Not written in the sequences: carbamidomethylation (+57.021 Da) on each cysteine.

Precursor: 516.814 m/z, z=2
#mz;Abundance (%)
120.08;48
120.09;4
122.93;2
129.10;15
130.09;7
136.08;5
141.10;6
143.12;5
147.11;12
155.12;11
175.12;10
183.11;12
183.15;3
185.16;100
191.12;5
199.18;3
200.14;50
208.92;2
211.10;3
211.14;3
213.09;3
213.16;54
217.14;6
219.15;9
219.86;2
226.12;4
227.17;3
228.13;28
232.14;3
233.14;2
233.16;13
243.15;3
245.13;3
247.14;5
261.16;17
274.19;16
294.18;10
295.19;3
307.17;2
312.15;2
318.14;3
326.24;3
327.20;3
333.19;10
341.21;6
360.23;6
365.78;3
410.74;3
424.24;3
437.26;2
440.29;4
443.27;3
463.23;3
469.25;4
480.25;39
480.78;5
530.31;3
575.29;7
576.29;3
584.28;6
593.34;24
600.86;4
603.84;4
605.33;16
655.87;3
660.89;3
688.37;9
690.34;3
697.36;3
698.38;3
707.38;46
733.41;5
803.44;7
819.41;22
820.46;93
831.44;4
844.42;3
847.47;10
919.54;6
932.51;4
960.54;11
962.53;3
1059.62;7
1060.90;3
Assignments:
175.12 y1 +R
232.14 y2 +G
333.19 y3 +T
480.25 y4 +F
593.34 y5 +I
707.38 y6 +N
820.46 y7 +L
410.74 y7^2
919.54 y8 +V
213.16 b2 +LV
326.24 b3 +L
440.29 b4 +N
463.23 y4-17
690.34 y6-17
803.44 y7-17
185.16 a2
200.14 int LN-28
228.13 int LN
233.16 int IF-28
261.16 int IF
327.20 int VLN
341.21 int LNI
120.08 immonium F
Proposed peptide: LVLNIFTGR (0.99)
Mods: none
Calculated mass: 1031.6128 Da
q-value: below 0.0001
Organism: Caenorhabditis elegans
Neutral mass: 1031.613 Da

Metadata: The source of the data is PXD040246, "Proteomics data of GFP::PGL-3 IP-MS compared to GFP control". The sample was taken from Caenorhabditis elegans. Sample conditions: material: embryos; treatment: heat stress (26 °C); extract: GFP-Trap immunoprecipitation. Protease for the digest: trypsin. These are HCD spectra acquired on Orbitrap Exploris 480.